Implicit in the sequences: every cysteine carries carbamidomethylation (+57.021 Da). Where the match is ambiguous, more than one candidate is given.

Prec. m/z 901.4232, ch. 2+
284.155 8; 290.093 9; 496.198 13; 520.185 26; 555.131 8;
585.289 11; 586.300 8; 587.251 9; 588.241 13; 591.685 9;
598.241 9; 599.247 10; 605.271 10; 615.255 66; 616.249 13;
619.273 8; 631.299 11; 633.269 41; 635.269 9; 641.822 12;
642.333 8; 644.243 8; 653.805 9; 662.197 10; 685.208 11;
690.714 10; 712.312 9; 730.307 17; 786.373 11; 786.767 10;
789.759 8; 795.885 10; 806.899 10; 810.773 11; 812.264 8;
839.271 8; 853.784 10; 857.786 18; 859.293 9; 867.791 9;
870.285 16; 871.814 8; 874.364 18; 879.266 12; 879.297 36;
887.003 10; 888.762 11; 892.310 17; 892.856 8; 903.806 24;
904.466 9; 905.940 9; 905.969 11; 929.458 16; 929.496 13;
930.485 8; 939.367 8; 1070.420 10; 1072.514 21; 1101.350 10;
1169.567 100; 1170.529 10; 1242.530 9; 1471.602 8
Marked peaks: y(5) = 631.299, y(10) = 1072.514, y(11) +P = 1169.567, y(11) 2+ = 585.289, y(12) 2+ +L = 641.822, y(15) 2+ +SDS = 786.373, b(5) = 520.185, b(6) +L = 633.269, b(9) +PGS = 874.364, b(6)-H2O = 615.255, b(7)-H2O = 712.312, a(6) = 605.271, internal SDS = 290.093
Proposed sequence: TESDSLPGSPTVEETPR
Assignment confidence: high
Formula: C74H120N20O32
Monoisotopic mass: 1800.8378 Da
Mass error: -3.3 ppm
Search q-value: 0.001

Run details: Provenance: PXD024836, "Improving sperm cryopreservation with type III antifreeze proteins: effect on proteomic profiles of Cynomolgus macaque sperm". Sample details: organism: Macaca fascicularis; material: sperm. The digest was prepared with trypsin. The instrument used was timsTOF Pro.